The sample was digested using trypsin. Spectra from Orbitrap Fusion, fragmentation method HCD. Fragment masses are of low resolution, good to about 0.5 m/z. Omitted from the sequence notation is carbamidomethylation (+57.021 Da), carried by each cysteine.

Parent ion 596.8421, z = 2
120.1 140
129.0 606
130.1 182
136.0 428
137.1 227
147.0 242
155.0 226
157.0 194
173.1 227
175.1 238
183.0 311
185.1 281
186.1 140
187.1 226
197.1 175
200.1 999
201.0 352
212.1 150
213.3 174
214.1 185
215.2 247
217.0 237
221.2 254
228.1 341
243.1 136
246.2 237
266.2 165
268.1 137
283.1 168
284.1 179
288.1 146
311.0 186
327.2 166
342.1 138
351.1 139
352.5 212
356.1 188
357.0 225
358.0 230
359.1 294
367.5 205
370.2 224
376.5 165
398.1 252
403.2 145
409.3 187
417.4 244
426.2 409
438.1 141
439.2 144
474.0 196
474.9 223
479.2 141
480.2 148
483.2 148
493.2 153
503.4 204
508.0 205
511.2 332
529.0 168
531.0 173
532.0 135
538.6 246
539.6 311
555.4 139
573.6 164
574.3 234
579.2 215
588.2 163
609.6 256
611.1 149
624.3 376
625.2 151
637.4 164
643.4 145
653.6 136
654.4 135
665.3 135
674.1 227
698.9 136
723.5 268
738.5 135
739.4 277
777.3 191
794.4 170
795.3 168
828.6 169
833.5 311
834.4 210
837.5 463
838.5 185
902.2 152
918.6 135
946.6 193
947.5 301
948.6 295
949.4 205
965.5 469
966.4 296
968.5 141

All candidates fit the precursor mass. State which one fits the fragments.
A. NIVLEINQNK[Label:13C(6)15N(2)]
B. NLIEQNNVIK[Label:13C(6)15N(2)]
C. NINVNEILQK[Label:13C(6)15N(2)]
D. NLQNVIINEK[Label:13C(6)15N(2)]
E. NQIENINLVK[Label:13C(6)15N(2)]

D = NLQNVIINEK[Label:13C(6)15N(2)].

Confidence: near certain
Peak labels: 155.0 is y1 | 284.1 is y2 | 398.1 is y3 | 511.2 is y4 | 624.3 is y5 | 723.5 is y6 | 837.5 is y7 | 965.5 is y8 | 228.1 is b2 | 356.1 is b3 | 493.2 is y4-H2O | 665.3 is b6-NH3 | 200.1 is a2 | 625.2 is y5 M+1 | 838.5 is y7 M+1 | 966.4 is y8 M+1